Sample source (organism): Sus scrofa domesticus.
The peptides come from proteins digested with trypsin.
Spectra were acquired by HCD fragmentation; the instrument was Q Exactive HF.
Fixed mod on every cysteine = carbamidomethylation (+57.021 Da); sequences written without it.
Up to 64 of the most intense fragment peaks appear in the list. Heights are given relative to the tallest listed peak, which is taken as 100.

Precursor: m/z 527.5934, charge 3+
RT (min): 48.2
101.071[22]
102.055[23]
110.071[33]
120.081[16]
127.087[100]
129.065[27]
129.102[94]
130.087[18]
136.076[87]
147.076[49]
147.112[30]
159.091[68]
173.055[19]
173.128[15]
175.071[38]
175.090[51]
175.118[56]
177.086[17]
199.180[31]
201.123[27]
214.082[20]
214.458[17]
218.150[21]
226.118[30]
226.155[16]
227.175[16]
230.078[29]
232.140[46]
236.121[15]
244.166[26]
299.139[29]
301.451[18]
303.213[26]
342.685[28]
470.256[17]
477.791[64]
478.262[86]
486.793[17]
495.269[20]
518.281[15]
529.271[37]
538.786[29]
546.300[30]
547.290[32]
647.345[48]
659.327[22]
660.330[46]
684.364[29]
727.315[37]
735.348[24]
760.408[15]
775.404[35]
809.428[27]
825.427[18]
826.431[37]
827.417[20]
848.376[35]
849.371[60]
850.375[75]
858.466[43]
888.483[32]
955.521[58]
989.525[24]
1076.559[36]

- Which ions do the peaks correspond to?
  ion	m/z
imm. Q	101.071
y1-H2O	129.102
y1-NH3	130.087
a2	147.076
y1	147.112
imm. W	159.091
b2	175.071
b3-H2O	214.082
y2	303.213
y8²⁺	495.269
y4-NH3	529.271
y9²⁺	538.786
y4	546.300
y5	647.345
y6	775.404
y7	888.483
y8	989.525
y9	1076.559

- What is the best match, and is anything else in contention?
  SSGSWSTLQTQDRK (0.99)

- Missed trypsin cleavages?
  1, namely after R13.